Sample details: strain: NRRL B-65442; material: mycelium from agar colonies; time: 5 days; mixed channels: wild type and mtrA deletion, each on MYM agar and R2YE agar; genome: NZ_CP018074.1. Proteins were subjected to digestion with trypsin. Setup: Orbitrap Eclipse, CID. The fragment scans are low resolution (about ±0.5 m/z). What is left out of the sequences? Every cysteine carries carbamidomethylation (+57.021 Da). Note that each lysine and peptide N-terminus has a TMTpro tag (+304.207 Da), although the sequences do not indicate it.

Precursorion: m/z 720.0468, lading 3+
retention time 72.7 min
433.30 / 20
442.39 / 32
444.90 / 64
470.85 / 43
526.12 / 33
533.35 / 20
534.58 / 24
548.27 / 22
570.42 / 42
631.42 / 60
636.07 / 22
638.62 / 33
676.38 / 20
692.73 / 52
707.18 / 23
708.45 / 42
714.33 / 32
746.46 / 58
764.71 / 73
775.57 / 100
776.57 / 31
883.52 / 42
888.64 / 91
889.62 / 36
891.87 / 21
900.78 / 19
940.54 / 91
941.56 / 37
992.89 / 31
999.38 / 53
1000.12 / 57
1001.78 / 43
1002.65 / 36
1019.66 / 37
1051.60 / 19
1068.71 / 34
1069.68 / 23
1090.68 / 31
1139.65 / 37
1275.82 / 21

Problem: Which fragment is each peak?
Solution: y6 = 631.42; y7 = 746.46; y8 = 883.52; y8(2+) = 442.39; y9 = 940.54; y9(2+) = 470.85; y10 = 1068.71; y10(2+) = 534.58; y11 = 1139.65; y11(2+) = 570.42; y12(2+) = 636.07; y13(2+) = 692.73; b2 = 533.35; b4 = 775.57; b5 = 888.64; b6 = 1019.66; b7 = 1090.68; b9 = 1275.82; b9(2+) = 638.62; b10(2+) = 707.18; b11(2+) = 764.71; b14(2+) = 900.78; b16(2+) = 992.89; y8-H2O(2+) = 433.30; y10-NH3 = 1051.60; b14-H2O(2+) or b14-NH3(2+) = 891.87; parent-H2O(3+) = 714.33; b4 M+1 = 776.57; b5 M+1 = 889.62; y9 M+1 = 941.56; y10 M+1 = 1069.68

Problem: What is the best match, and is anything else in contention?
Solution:
  EVLELMAQGHDNGTIAR 0.99

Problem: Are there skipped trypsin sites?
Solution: None.

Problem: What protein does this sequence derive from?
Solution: DNA-binding response regulator (DEJ46_21685, A0A5P2AWV1), residues 156 to 172.

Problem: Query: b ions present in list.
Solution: b2, b4, b5, b6, b7, b9, b10, b11, b14 and b16.